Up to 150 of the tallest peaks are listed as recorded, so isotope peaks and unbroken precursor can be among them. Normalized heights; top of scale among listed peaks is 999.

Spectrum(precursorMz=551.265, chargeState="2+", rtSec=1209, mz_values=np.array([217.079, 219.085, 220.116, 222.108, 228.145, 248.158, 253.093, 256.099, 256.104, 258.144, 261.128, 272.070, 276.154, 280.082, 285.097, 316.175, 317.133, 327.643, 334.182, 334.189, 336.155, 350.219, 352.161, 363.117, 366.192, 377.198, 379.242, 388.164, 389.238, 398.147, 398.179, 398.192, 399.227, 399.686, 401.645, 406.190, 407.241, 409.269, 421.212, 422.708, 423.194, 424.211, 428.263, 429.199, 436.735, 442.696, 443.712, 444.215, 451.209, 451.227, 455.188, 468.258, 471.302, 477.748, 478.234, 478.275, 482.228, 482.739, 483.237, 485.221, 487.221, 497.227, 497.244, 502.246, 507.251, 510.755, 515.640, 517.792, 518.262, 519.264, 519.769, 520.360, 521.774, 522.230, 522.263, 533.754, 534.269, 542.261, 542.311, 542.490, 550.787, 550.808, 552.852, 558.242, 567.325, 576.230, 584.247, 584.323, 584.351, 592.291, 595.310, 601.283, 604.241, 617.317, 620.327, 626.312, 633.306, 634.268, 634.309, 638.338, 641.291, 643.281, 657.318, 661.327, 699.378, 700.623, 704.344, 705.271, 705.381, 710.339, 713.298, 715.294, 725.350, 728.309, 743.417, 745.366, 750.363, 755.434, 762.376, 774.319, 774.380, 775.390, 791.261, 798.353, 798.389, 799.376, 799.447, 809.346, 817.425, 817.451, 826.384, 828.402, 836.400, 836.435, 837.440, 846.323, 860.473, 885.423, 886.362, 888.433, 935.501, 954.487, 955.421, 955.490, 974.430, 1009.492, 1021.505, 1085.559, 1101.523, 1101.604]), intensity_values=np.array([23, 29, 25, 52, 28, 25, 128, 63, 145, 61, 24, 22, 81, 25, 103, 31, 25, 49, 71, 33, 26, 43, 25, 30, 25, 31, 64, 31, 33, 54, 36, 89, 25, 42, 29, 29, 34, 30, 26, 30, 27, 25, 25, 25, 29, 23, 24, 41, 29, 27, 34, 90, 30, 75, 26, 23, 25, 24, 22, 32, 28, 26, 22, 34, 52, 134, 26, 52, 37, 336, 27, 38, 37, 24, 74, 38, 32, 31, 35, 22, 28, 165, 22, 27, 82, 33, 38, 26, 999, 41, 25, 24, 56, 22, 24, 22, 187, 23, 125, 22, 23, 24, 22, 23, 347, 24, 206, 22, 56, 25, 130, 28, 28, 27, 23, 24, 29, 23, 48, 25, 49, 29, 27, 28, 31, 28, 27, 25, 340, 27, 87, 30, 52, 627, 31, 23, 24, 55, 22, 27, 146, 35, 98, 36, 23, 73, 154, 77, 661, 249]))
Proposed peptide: M(+15.99)HLADELEK
Estimated probability: 99%
Alternative assignments: none close
PTMs: oxidation on M1
Explained intensity: 29%
Cleavages seen: 8 of 8
Source protein: Glutathione reductase (CCNA_02387, A0A0H3C9N8)
Protein positions: 219-227
Organism: Caulobacter vibrioides
Neutral mass: 1100.515 Da
Residues the ladder does not order: none
Assigned peaks: 276.154 = y2, 389.238 = y3, 633.306 = y5, 704.344 = y6, 817.425 = y7, 954.487 = y8, 477.748 = y8^2, 285.097 = b2, 398.192 = b3, 584.247 = b5, 713.298 = b6, 826.384 = b7, 955.421 = b8, 258.144 = y2-H2O, 451.209 = b4-H2O, 762.376 = b7-CH4SO, 519.264 = p-CH4SO^2, 542.261 = p-H2O^2, 1101.523 = p, 519.769 = p-CH4SO^2 13C, 634.309 = y5 13C, 955.490 = y8 13C

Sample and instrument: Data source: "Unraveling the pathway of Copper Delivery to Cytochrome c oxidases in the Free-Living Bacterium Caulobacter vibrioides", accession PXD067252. The biological source of the sample is Caulobacter vibrioides NA1000. Sample details: strain: NA1000; material: whole cells. Proteins were proteolysed with trypsin. Instrument = timsTOF Pro.